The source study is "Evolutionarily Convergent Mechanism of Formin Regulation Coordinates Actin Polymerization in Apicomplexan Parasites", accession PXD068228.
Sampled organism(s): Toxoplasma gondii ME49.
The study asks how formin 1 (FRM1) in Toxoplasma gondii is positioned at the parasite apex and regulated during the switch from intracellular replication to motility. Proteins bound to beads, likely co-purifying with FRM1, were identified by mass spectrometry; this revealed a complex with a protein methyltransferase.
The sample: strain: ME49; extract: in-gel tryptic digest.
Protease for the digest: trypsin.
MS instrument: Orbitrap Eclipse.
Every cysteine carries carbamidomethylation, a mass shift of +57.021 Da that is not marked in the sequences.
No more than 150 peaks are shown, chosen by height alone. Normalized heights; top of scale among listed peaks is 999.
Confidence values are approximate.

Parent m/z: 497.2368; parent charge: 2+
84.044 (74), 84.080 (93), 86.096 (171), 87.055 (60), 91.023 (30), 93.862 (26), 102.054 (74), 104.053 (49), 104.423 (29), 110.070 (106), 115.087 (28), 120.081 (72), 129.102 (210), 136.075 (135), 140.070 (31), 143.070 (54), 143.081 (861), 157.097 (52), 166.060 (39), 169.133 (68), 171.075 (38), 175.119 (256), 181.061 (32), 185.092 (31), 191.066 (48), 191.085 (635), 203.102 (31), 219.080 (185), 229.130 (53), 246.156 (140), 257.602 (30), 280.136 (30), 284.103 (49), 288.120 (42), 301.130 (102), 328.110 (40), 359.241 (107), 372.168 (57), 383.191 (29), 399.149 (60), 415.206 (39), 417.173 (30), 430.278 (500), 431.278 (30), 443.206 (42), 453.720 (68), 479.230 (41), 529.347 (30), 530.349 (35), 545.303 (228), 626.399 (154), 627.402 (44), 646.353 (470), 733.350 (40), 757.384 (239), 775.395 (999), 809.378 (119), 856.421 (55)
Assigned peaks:
775.395 → y7
191.085 → a2
430.278 → y4
646.353 → y6
175.119 → y1
757.384 → y7-H2O
545.303 → y5
219.080 → b2
86.096 → imm. L/I
246.156 → y2
359.241 → y3
84.044 → imm. E-H2O
102.054 → imm. E
453.720 → y8^2+
229.130 → y2-NH3
104.053 → imm. M
288.120 → internal-TDA
431.278 → y4 M+1
Matches:
- SMETDALAR | 99%
Elemental formula: C39H68N12O16S; Theoretical neutral mass: 992.4597 Da; Mass error: -0.7 ppm; Matched intensity: 58%; Source protein: Uncharacterized protein (TGME49_207370, S8GKV7); Location: 645-653; Species: Toxoplasma gondii; Precursor neutral mass: 992.459 Da; Order taken from the database: none